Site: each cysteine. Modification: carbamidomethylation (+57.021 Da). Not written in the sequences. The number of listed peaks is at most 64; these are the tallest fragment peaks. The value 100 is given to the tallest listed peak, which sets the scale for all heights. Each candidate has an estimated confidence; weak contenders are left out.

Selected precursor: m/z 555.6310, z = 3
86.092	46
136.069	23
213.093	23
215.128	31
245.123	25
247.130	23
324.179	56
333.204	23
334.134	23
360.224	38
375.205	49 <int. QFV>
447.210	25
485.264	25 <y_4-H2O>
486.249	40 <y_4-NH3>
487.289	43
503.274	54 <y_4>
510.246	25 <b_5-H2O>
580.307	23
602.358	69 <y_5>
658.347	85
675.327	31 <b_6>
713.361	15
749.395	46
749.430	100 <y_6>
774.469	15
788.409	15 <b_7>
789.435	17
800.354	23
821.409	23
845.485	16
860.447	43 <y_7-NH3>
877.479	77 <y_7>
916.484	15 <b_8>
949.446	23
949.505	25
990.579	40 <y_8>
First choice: ELVGEFLQFVQLDK
Match probability: 90%
Also possible: none in contention
Elemental formula: C78H121N17O23
Monoisotopic mass: 1663.8821 Da
Matched intensity: 46%
Protein: Condensin-2 complex subunit G2 (NCAPG2, Q86XI2)
Position in protein: 14-27
Neutral mass: 1663.871 Da
Order not shown by the fragments: E1-F6, Q11-K14

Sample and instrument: In terms of species, the sample is from Homo sapiens. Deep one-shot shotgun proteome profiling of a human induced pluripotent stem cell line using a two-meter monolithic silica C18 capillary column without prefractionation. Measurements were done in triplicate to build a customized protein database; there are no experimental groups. Recorded for this sample: strain: induced pluripotent stem cell line 606A1, passage 46; material: cell lysate. Peptides were produced with trypsin as the protease. For these measurements the instrument was TripleTOF 5600.